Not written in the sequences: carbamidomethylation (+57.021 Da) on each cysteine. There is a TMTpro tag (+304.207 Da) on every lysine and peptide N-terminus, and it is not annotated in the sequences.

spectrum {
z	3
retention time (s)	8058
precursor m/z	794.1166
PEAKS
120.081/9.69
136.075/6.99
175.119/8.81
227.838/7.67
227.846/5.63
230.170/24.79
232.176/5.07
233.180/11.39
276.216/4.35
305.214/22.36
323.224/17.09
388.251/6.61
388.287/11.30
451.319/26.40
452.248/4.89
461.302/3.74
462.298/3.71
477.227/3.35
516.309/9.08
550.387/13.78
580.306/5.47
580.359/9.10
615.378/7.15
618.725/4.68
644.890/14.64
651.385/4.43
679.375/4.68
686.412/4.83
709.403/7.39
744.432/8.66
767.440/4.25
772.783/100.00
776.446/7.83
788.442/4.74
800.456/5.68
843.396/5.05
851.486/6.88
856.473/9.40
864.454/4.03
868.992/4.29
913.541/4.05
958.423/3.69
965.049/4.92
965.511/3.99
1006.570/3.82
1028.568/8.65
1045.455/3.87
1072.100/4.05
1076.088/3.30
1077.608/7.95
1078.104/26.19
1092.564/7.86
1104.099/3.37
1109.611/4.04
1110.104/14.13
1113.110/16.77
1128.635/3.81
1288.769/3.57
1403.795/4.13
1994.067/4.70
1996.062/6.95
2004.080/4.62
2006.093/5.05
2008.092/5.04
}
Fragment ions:
- 772.783: parent-CH4SO+++
- 451.319: y1+
- 305.214: whole tag
- 644.890: y5++
- 120.081: F immonium
- 856.473: y4+
- 580.359: y2+
- 516.309: b2-CH4SO+
- 1028.568: b7-CH4SO+
- 1092.564: b7+
- 709.403: y3+
- 615.378: b3-CH4SO+
- 851.486: y9++
- 800.456: b5-CH4SO+
- 580.306: b2+
- 965.049: y11++
- 452.248: b1+
- 686.412: b4-CH4SO+
- 788.442: parent-NH3+++
- 679.375: b3+
- 651.385: a3+
- 1403.795: y6+
- 913.541: b6-CH4SO+
- 864.454: b5+
- 965.511: b11++
- 1288.769: y5+
Rank 1: M[Oxidation]QVANIDKFEEK
Assignment confidence: 99%
Molecular formula: C87[13C]21H177N19[15N]6O31S | Calculated mass: 2379.3290 Da | Error: -0.4 ppm | Matched intensity: 51% | Backbone bonds with an ion: 10 of 11 | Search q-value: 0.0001 | Species: Homo sapiens | Neutral mass: 2379.328 Da

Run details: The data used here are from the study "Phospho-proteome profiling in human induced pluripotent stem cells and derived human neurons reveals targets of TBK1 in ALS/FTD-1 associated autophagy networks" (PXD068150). Sampled organism(s): Homo sapiens. The sample: method: TMTpro 18-plex, Orbitrap HCD MS2. Peptides were generated by digestion with trypsin. Fragmentation | HCD.